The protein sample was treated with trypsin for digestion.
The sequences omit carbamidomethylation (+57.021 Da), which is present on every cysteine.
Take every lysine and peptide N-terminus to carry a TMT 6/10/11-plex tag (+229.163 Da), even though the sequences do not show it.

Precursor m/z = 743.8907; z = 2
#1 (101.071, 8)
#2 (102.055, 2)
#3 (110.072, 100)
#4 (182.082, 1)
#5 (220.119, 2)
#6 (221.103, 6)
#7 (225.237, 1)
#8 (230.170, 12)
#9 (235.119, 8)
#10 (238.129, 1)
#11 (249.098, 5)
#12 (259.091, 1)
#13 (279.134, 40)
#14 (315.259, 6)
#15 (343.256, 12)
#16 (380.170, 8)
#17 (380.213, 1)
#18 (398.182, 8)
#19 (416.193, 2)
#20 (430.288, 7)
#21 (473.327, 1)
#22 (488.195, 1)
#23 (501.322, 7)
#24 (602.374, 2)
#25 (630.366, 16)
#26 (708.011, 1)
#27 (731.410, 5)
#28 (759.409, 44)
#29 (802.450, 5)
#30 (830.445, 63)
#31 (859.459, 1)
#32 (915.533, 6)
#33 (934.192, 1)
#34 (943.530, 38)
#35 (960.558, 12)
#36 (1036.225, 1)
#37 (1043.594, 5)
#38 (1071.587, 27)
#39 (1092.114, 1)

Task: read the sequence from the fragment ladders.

The neutral mass is 1485.767 Da for the 2+ precursor at m/z 743.8907.

y ladder (C-terminus first), start = water + proton (19.018):
y1 182.082: +163.064 = Y
y2 279.134: +97.052 = P
y3 416.193: +137.059 = H
From the last y ion to the intact peptide (MH+): 1070.58 = a gap, left open

Series: b; read from: N-terminus; start: a proton (1.007):
b1 343.256: +342.249 = L/I with the terminal +229.16
b2 430.288: +87.032 = S
b3 501.322: +71.034 = A
b4 630.366: +129.044 = E
b5 759.409: +129.043 = E
b6 830.445: +71.036 = A
b7 943.530: +113.085 = L/I
b8 1071.587: +128.057 = Q
Gap between the last b ion and the whole peptide (MH+, less water): 397.18 = a gap, left open

matched_peptide = ISAEEALQHPY; calculated_mass = 1485.767 Da. These steps cannot tell L from I.

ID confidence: firm
Peak annotations: 101.071: immonium Q, 102.055: immonium E, 110.072: immonium H, 182.082: y1, 230.170: cleaved tag, 235.119: internal-HP, 259.091: internal-EE, 279.134: y2, 315.259: a1, 343.256: b1, 398.182: y3-H2O, 416.193: y3, 430.288: b2, 473.327: a3, 501.322: b3, 602.374: a4, 630.366: b4, 731.410: a5, 759.409: b5, 802.450: a6, 830.445: b6, 915.533: a7, 943.530: b7, 1043.594: a8, 1071.587: b8